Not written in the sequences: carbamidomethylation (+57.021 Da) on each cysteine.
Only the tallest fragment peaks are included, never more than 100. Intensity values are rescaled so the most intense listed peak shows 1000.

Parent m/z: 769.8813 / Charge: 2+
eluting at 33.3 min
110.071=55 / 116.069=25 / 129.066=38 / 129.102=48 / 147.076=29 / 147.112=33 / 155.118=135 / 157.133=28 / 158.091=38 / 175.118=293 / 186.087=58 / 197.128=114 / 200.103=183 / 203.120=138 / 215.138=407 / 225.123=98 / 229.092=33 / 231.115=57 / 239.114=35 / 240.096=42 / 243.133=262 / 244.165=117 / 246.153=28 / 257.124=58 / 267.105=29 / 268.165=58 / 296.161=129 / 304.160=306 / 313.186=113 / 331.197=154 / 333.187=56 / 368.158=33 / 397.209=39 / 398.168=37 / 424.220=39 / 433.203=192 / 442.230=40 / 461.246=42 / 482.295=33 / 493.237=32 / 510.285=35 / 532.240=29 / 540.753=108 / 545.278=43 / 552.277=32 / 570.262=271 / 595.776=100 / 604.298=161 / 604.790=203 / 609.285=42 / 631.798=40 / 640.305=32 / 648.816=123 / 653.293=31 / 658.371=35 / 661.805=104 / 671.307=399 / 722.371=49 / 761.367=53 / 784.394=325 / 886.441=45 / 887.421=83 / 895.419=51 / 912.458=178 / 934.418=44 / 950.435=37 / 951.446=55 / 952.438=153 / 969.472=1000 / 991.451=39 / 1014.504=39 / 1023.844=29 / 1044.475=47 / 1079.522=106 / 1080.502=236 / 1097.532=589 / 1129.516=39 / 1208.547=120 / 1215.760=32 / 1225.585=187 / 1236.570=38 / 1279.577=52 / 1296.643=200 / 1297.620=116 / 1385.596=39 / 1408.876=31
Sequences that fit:
1) ELAQQGQLTHEER (confidence 99%)
Modifications: none; Elemental formula: C63H103N21O24; Calculated mass: 1537.7485 Da; Bonds covered: 11 of 12; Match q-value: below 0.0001; Source protein: Uncharacterized protein (MEDL_300, A0A8S3PNA5); Species: Mytilus edulis; Neutral mass: 1537.748 Da; Order not fixed by the main ion series: E1-L2
Matched peaks: 110.071 imm(H); 158.091 y1-NH3; 175.118 y1; 186.087 internal QG; 200.103 internal AQ; 215.138 a2; 225.123 b2-H2O; 239.114 internal TH; 243.133 b2; 257.124 internal QQ; 296.161 b3-H2O; 304.160 y2; 313.186 internal LAQ; 368.158 internal THE; 424.220 b4-H2O; 433.203 y3; 442.230 b4; 540.753 y9-NH3++; 552.277 b5-H2O; 570.262 y4; 604.298 y10-H2O++; 604.790 y10-NH3++; 640.305 y11-NH3++; 648.816 y11++; 653.293 y5-H2O; 671.307 y5; 761.367 prec-NH3++; 784.394 y6; 895.419 y7-NH3; 912.458 y7; 952.438 y8-NH3; 969.472 y8; 1079.522 y9-H2O; 1080.502 y9-NH3; 1097.532 y9; 1225.585 y10

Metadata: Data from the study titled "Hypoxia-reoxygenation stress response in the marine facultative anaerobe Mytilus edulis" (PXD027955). The sample was obtained from Mytilus edulis. Peptides were generated by digestion with trypsin. Instrument of acquisition: Q Exactive.